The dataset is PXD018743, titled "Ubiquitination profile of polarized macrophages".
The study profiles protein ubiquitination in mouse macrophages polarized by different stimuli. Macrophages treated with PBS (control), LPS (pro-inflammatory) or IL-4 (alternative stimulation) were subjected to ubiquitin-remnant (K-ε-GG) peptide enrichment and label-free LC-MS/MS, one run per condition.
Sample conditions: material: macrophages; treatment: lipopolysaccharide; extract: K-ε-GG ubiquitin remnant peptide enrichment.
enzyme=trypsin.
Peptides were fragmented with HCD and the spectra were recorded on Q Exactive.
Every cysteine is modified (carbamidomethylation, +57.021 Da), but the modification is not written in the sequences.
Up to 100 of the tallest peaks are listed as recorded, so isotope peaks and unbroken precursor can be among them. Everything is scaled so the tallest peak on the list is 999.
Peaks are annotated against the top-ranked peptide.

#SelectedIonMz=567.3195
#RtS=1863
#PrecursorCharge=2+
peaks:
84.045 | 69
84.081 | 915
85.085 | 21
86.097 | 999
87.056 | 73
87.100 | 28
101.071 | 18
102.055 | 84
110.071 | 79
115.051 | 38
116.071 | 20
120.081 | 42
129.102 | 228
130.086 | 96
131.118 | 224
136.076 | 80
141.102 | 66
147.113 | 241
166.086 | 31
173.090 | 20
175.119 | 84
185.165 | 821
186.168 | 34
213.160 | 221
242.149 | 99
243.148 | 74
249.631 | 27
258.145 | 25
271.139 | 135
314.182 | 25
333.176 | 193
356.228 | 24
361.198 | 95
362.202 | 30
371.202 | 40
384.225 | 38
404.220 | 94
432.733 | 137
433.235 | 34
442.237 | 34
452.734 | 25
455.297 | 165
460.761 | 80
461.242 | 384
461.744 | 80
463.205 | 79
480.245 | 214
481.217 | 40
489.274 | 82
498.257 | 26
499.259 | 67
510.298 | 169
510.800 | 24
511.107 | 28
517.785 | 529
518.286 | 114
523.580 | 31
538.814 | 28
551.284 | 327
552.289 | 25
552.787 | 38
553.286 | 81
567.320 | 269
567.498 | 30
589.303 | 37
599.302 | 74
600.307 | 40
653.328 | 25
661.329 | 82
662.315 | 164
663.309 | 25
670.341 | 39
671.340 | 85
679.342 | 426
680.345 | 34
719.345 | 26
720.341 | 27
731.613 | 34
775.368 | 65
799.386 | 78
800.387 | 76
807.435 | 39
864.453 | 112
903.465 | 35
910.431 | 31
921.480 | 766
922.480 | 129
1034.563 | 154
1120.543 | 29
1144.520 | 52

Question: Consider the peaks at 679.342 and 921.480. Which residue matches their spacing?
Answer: The observed gap, 242.138, agrees with the residue mass of lysine (K) with a diglycine remnant of ubiquitin, 242.138.

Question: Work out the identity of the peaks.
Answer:
147.11	y1
333.18	y3
480.25	y4
551.28	y5
679.34	y6
921.48	y7
461.24	y7 2+
1034.56	y8
517.79	y8 2+
213.16	b2
455.30	b3
129.10	y1-H2O
130.09	y1-NH3
258.15	y2-H2O
661.33	y6-H2O
662.32	y6-NH3
903.47	y7-H2O
452.73	y7-NH3 2+
185.17	a2
567.32	parent 2+
356.23	internal LK[+114.0429]
371.20	internal K[+114.0429]Q
442.24	internal K[+114.0429]QA
84.05	imm E-H2O
84.08	imm K-NH3
86.10	imm L/I
101.07	imm Q
102.06	imm E
120.08	imm F
85.09	imm K-NH3 isotope
87.10	imm L/I isotope
186.17	a2 isotope
461.74	y7 2+ isotope
518.29	y8 2+ isotope
552.29	y5 isotope
680.35	y6 isotope
922.48	y7 isotope

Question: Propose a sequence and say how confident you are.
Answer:
- VLK[+114.0429]QAFGEK [confident]

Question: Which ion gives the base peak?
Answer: It is imm L/I at m/z 86.097: the immonium ion of leucine or isoleucine.